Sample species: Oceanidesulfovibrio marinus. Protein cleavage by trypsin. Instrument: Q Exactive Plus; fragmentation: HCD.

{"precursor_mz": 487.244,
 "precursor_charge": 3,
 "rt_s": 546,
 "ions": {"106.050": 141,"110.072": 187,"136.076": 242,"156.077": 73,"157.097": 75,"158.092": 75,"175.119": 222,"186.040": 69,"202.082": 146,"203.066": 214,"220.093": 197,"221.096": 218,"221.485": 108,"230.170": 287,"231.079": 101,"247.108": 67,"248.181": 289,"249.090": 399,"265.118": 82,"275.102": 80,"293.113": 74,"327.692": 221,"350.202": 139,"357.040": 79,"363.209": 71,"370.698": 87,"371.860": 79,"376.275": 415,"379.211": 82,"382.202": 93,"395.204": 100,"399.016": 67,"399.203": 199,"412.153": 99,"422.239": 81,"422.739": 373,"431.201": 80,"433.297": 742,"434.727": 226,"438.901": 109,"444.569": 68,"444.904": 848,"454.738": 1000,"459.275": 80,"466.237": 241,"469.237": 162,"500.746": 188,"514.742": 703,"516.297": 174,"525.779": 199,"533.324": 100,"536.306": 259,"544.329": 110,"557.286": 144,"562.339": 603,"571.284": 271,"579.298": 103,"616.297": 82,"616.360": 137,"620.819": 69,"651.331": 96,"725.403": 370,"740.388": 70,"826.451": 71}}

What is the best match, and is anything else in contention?
#1 [TMT6plex]-AGSSAHQC[Carbamidomethyl]LVNS	secure, 98%

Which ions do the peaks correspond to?
ion	m/z
b8++	514.742
intact tag	230.170
b9++	571.284
b7++	434.727
y2-NH3	203.066
y2	220.093
imm H	110.072
y2-H2O	202.082
y1	106.050
b6++	370.698
b6	740.388
b10++	620.819

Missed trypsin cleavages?
No, none.

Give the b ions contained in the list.
b6, b7, b8, b9 and b10.